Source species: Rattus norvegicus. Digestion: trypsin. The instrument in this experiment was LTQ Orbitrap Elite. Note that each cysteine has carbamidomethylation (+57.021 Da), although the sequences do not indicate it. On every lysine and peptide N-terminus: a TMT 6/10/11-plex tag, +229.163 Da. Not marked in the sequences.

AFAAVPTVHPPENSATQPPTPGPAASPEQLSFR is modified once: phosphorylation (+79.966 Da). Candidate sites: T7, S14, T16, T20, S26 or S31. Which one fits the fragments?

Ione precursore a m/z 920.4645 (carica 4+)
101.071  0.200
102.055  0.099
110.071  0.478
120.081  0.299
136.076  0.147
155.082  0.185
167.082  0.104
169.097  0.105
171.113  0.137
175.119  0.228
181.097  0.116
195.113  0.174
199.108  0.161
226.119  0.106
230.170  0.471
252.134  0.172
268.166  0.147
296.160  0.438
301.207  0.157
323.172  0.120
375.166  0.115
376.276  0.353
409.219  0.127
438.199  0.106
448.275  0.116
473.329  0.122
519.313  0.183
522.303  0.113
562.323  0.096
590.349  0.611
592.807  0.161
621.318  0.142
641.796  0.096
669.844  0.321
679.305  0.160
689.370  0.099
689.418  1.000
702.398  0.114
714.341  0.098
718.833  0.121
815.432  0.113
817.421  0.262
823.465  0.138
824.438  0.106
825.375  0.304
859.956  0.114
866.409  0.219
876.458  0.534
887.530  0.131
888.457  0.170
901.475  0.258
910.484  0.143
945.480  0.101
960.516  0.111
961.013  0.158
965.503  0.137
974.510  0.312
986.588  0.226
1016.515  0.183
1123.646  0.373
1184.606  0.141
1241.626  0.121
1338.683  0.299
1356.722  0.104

S26 bears the modification, and the peptide is AFAAVPTVHPPENSATQPPTPGPAAS[+79.9663]PEQLSFR. Supporting ion data: y3+ at 409.219, y4+ at 522.303 and y7+ at 876.458. Fit: S26, not S31. y11++ at 641.796 and y13++ at 718.833: consistent with S26, not with T20. Agreement with y16++ at 866.409, b16++ at 910.484 and b17++ at 974.510 is found for S26 but not for T16.

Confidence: near certain, 99%
Annotation: 101.071: immonium Q; 102.055: immonium E; 110.071: immonium H; 120.081: immonium F; 155.082: int(PG); 169.097: int(PA); 171.113: int(AV); 175.119: y1+; 181.097: int(PT-H2O); 195.113: int(PP); 199.108: int(PT); 226.119: int(QP); 230.170: tag ion; 252.134: int(PGP); 268.166: int(AVP); 296.160: int(PPT); 301.207: b1+; 323.172: int(QPP); 409.219: y3+; 438.199: int(PPEN); 448.275: b2+; 519.313: b3+; 522.303: y4+; 562.323: b9++; 590.349: b4+; 592.807: y11-H3PO4++; 621.318: y12-H3PO4++; 641.796: y11++; 669.844: y13-H3PO4++; 689.418: b5+; 718.833: y13++; 815.432: b14-H2O++; 817.421: y16-H3PO4++; 824.438: b14++; 859.956: b15++; 866.409: y16++; 876.458: y7+; 901.475: b16-H2O++; 910.484: b16++; 945.480: y8-H3PO4+; 965.503: b17-H2O++; 974.510: b17++; 986.588: b8+; 1016.515: y9-H3PO4+; 1123.646: b9+; 1184.606: y11-H3PO4+; 1241.626: y12-H3PO4+; 1338.683: y13-H3PO4+